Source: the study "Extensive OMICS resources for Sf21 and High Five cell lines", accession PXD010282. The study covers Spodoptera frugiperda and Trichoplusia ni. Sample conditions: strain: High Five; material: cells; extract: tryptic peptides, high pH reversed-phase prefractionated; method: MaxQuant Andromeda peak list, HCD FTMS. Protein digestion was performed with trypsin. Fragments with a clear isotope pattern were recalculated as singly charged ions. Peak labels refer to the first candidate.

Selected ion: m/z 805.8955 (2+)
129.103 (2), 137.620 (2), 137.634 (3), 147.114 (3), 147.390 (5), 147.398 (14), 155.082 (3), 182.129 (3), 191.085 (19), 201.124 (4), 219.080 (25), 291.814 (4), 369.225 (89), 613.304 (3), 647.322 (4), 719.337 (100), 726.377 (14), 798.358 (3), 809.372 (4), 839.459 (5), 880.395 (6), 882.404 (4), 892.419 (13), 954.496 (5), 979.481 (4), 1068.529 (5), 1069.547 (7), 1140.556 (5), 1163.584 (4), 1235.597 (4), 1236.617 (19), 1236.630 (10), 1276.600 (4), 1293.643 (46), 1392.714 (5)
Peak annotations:
369.225 y3 +PPR
726.377 y6 +LED
839.459 y7 +I
954.496 y8 +D
1068.529 y9 +N
1236.617 y11 +PA
1293.643 y12 +G
647.322 y12++
1392.714 y13 +V
219.080 b2 +SM
1276.600 y12-NH3
191.085 a2
155.082 internal GP
Peptide call: SMVGPANDILEDPPR, 99%
Monoisotopic mass: 1609.7770 Da; Precursor mass error: -0.3 ppm; Matched intensity: 54%; Protein match: Protein lap4 isoform X1 (LOC113496801, A0A7E5VUW9); Species: Trichoplusia ni; Measured neutral mass: 1609.776 Da; Residues the ladder does not order: S1-M2, P5-A6, L10-D12, P13-R15